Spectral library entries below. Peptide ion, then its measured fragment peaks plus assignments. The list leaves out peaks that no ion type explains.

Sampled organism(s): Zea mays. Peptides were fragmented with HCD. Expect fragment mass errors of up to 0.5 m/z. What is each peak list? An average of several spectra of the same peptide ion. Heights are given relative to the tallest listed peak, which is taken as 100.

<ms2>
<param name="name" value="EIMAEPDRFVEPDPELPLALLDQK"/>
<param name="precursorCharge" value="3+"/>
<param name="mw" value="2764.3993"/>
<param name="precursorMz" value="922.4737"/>
<mz_values>215.16 243.20 275.22 356.18 372.21 390.25 449.58 503.39 616.46 687.45 800.59 897.65 898.64 1075.57 1096.49 1196.91 1236.78 1237.84 1289.68 1299.74 1317.72 1448.87 1529.75 1530.84</mz_values>
<intensity_values>48 26 19 20 14 13 14 18 21 23 16 100 52 15 20 14 37 25 14 16 50 16 23 26</intensity_values>
<assignment>"a2" "b2" "y2" "b3-H2O" "y3-H2O" "y3" "y8^2+" "y4" "y5" "y6" "y7" "y8" "y8 M+1" "b19^2+" "y19^2+" "y21^2+" "y11" "y11 M+1" "a11" "b11-H2O" "b11" "y13" "b13" "b13 M+1"</assignment>
</ms2>
Confidence: 99%

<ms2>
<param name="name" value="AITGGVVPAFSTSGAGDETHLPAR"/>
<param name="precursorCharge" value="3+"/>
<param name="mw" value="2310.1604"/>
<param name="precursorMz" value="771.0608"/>
<mz_values>157.21 175.24 185.16 228.27 315.25 343.30 456.40 471.37 481.38 499.41 694.53 773.55 823.55 848.72 857.72 907.24 995.56 996.57 1066.58 1123.61 1124.65 1210.65 1211.63 1311.71 1312.68 1398.76 1399.75 1545.83 1713.90 1714.91</mz_values>
<intensity_values>48 11 26 10 32 55 15 10 10 15 11 22 17 11 100 29 24 11 12 26 15 30 15 18 9 24 16 9 22 16</intensity_values>
<assignment>"a2 or y1-H2O" "y1" "b2" "y2-H2O" "a4" "y3 or b4" "y4" "a6" "b6-H2O" "b6" "y6" "y15^2+" "y7" "y17-H2O^2+" "y17^2+" "y18^2+" "y9" "y9 M+1" "y10" "y11" "y11 M+1" "y12" "y12 M+1" "y13" "y13 M+1" "y14" "y14 M+1" "y15" "y17" "y17 M+1"</assignment>
</ms2>
Confidence: 99%

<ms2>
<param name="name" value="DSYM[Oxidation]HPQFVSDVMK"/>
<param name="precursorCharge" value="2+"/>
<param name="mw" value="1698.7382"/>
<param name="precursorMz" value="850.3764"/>
<mz_values>136.00 147.19 175.09 278.18 348.19 366.17 377.25 513.21 579.36 594.66 622.22 650.24 678.49 719.44 825.50 841.68 994.47 1022.57 1050.64 1051.58 1121.56 1169.65 1187.65 1323.62 1324.61 1422.75</mz_values>
<intensity_values>66 35 13 45 19 17 20 14 32 17 32 29 12 11 15 15 38 13 100 47 12 12 14 32 16 11</intensity_values>
<assignment>"immonium Y" "y1" "a2" "y2" "b3-H2O" "b3" "y3" "b4" "y5" "y10^2+" "a5" "b5" "y6" "a6" "y7" "parent-H2O^2+" "a8" "b8" "y9" "y9 M+1" "b9" "y10-H2O" "y10" "b11" "b11 M+1" "b12"</assignment>
</ms2>
Confidence: 99%